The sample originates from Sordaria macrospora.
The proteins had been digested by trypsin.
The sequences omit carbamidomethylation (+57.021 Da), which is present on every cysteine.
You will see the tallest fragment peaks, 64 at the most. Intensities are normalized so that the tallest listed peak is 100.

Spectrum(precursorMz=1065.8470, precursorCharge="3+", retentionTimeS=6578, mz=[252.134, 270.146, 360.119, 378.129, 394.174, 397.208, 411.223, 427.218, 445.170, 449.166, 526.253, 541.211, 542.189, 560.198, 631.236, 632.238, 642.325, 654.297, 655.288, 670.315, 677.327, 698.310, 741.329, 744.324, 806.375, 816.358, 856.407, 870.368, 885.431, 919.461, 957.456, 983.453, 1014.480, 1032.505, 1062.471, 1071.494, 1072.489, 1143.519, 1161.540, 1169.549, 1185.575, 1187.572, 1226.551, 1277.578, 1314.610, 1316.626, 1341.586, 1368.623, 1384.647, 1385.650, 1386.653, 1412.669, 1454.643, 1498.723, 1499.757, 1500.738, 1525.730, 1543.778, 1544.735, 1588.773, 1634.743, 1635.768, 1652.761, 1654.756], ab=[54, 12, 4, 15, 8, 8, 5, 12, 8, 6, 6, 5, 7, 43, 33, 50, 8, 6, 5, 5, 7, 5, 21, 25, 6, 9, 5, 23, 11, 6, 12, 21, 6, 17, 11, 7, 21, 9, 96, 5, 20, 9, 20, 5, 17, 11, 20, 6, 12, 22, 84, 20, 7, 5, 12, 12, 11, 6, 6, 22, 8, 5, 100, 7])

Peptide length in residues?
It contains 29 residues.

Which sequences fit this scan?
VPAELSSSNFEPATIPTLDGWIESLM(+15.99)SCK [firm, 99%]

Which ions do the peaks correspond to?
252.134 PAT-H2O internal | 270.146 PAT internal | 394.174 y3 | 397.208 b4 | 411.223 PAEL internal | 427.218 PTLD internal | 541.211 y4 | 654.297 y5 | 670.315 PTLDGW internal | 677.327 y6-CH4SO | 741.329 y6 | 806.375 y7-CH4SO | 870.368 y7 | 885.431 b9 | 919.461 y8-CH4SO | 983.453 y8 | 1014.480 b10-H2O | 1032.505 b10 | 1143.519 b11-H2O | 1161.540 b11 | 1169.549 y9 | 1226.551 y10 | 1277.578 y11-CH4SO | 1341.586 y11 | 1412.669 b14-H2O | 1454.643 y12 | 1525.730 b15-H2O | 1543.778 b15 | 1588.773 y14-CH4SO | 1634.743 y14-H2O | 1652.761 y14

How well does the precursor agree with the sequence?
That is an error of +1.3 ppm, since the calculated m/z is 1065.8457.

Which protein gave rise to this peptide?
Serine/threonine-protein phosphatase (SMACR_04756, A0A8S9A0V7), residues 11 to 39.

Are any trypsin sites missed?
The peptide contains none.